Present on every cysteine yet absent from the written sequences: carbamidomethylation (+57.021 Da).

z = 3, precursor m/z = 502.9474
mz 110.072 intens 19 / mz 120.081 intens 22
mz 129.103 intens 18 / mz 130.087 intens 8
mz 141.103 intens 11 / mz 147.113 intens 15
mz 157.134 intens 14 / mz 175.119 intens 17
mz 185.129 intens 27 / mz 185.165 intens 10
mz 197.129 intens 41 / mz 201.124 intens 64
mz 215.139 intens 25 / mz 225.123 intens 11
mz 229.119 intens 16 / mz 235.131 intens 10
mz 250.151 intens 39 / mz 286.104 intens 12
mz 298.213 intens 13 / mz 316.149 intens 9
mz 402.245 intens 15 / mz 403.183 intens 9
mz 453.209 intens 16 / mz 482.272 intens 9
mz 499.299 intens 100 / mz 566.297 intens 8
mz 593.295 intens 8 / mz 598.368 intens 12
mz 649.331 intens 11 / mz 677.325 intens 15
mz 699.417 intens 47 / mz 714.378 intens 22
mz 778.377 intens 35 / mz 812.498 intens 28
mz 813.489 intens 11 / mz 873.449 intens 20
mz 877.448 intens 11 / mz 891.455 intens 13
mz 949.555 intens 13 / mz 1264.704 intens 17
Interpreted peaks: 175.12 y1, 402.25 y3, 499.30 y4, 250.15 y4++, 598.37 y5, 699.42 y6, 812.50 y7, 949.56 y8, 1264.70 y11, 482.27 y4-NH3, 225.12 b2-H2O, 677.33 b6-H2O, 891.46 b8-H2O, 215.14 a2, 197.13 internal-VP, 201.12 internal-LS, 229.12 internal-DL, 316.15 internal-LSD, 453.21 internal-SDLH, 110.07 Imm-H
Putative IDs:
1) ELSDLHLTVPNLR, probability 99%
Formula: C66H111N19O21; Theoretical neutral mass: 1505.8202 Da; Matched intensity: 64%; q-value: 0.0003; Source protein: Protein SSD1 (SSD1, P24276); Residues the ladder does not order: E1-L2, S3-L5, N11-L12

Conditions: Species listed for the study: Chlamydomonas reinhardtii and Saccharomyces cerevisiae. Sample conditions: material: cell lysate; medium: full medium with 2% glucose; extract: GFP-Trap co-immunoprecipitation, on-bead tryptic digest. The protease used was trypsin. Instrument for these spectra: Q Exactive HF. Where isotope peaks gave a fragment's charge, it was converted to its singly charged m/z.